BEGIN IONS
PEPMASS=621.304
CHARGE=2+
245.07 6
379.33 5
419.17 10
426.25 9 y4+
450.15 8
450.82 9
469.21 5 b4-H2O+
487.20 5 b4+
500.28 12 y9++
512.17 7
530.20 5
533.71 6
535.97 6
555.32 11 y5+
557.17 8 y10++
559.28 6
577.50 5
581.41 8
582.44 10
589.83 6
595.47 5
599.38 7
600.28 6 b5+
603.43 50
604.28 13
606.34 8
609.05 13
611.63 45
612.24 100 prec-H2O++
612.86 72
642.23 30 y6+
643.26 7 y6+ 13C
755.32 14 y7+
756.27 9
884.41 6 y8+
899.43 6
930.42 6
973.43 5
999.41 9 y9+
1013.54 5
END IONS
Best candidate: ELDELSEAHAK
Certainty: confident
Modified residues: none
Calculated mass: 1240.5935 Da
Backbone bonds with an ion: 7 of 10
Protein match: Uncharacterized protein (CHLRE_06g255100v5, A0A2K3DMB8)
Position in protein: 531-541
Species: Chlamydomonas reinhardtii

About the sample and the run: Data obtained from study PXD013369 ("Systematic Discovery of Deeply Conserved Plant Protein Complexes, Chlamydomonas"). Species sampled: Chlamydomonas reinhardtii. Conditions of this sample: run type: fraction series; strain: UTEX 2337 (cell wall-less); material: whole cells; extract: nuclear extract (CelLytic PN kit); method: size exclusion fractionation (BioSep-SEC-s4000), Orbitrap Fusion; fraction: 14. The digestion used trypsin. Expect fragment mass errors of up to 0.5 m/z.